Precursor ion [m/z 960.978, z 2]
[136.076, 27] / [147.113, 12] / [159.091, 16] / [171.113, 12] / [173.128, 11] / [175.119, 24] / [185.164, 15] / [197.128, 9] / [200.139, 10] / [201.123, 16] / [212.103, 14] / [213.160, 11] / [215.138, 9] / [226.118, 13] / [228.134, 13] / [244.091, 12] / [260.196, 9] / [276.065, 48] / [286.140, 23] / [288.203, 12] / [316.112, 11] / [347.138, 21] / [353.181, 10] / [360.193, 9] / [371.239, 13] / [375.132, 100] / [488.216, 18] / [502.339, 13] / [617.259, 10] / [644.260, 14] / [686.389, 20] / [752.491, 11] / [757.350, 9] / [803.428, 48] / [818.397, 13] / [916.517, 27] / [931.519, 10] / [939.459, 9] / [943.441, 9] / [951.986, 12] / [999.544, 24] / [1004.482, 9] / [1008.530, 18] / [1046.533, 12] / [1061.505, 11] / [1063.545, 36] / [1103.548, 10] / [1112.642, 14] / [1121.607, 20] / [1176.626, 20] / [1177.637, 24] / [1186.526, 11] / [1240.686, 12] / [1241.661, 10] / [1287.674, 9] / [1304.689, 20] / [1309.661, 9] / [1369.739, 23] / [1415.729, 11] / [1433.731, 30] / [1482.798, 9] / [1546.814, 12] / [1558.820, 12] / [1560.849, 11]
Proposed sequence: C[+57.0215]DVIEQIM[+15.9949]IGEDTILR (99%)
Explained intensity: 53%; Bonds covered: 11 of 15; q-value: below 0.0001; From protein: T-complex protein 1 subunit beta (A0A7M7LNN9); Location: 345-360; Species: Nasonia vitripennis; Measured neutral mass: 1919.941 Da; Residues whose order the peaks leave open: C1-D2, G10-D12, T13-I14
Explained peaks: y1 (175.119), internal-VI-28 (185.164), internal-TI-18 (197.128), internal-VI (213.160), internal-TI (215.138), b2 (276.065), y2 (288.203), a3 (347.138), b3 (375.132), b4 (488.216), y4 (502.339), b5 (617.259), y7 (803.428), y8 (916.517), y9-64 (999.544), y9 (1063.545), y10 (1176.626), y10 isotope (1177.637), y11-64 (1240.686), y11 (1304.689), y12-64 (1369.739), y12-18 (1415.729), y12 (1433.731), y13 (1546.814)
Probably co-isolated: AVDLPTADFVENSVATSTGWGATAGAENK/3 at m/z 960.46, with y1 (147.113), b2 (171.113), b3 (286.140), y9 (818.397), y10 (1004.482), y11 (1061.505)

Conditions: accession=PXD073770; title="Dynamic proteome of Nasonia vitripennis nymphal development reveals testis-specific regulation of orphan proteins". Taxonomy: Nasonia vitripennis. Cleaved with trypsin. Measurements were performed with Q Exactive HF as the instrument.